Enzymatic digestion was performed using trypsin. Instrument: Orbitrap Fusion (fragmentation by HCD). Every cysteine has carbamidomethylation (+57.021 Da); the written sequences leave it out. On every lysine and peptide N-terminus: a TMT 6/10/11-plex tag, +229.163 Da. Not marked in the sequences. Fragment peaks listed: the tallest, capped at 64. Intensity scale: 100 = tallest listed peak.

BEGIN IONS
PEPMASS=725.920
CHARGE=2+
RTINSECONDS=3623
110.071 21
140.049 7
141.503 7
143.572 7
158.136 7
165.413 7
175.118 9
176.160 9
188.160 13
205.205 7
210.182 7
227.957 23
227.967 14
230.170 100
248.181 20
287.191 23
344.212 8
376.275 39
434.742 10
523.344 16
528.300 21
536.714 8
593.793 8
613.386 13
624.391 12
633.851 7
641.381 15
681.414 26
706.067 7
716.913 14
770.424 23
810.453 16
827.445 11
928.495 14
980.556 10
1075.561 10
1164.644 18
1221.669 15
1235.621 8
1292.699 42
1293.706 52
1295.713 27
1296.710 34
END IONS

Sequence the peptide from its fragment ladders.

At charge 2+, a precursor m/z of 725.920 gives a neutral mass of 1449.825 Da.

y series (read from the C-terminus; start 19.018, water plus a proton):
y1 376.275: +357.257 = K(+229.16)
y2 523.344: +147.069 = F
y3 624.391: +101.047 = T
y4 681.414: +57.023 = G
y5 810.453: +129.039 = E
y7 980.556: +170.103 = perhaps A + V, or G + L/I (order unknown)
y9 1164.644: +184.088 = perhaps P + S (order unknown)
Last y -> MH+ (whole peptide): 286.19 = G with the terminal +229.16

Stepping through the b ions from the N-terminus, beginning from a proton (1.007):
b1 287.191: +286.184 = G with the terminal +229.16
b? 528.300: +241.109 = residues left unassigned
b? 641.381: +113.081 = L/I
b? 770.424: +129.043 = E
b? 827.445: +57.021 = G
b? 928.495: +101.050 = T
b? 1075.561: +147.066 = F
From: last b ion; to: whole peptide (MH+ - H2O); difference: 357.26 = K(+229.16)

The complement of y 980.556 lies 57.02 from b 528.300: G

What the steps support is G[184.088]GLEGTFK; they leave the rest open. I and L are not distinguished.

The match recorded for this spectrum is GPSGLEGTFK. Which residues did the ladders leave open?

PS weighs 184.085, for the gap of 184.088.
Its calculated mass is 1449.823 Da, and the precursor gives 1449.825.

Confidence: 0.99
Peak assignments: [(230.170, "tag ion"), (287.191, "b(1)"), (376.275, "y(1)"), (523.344, "y(2)"), (528.300, "b(4)"), (613.386, "a(5)"), (624.391, "y(3)"), (641.381, "b(5)"), (681.414, "y(4)"), (716.913, "precursor-H2O++"), (770.424, "b(6)"), (810.453, "y(5)"), (827.445, "b(7)"), (928.495, "b(8)"), (980.556, "y(7)"), (1075.561, "b(9)"), (1164.644, "y(9)")]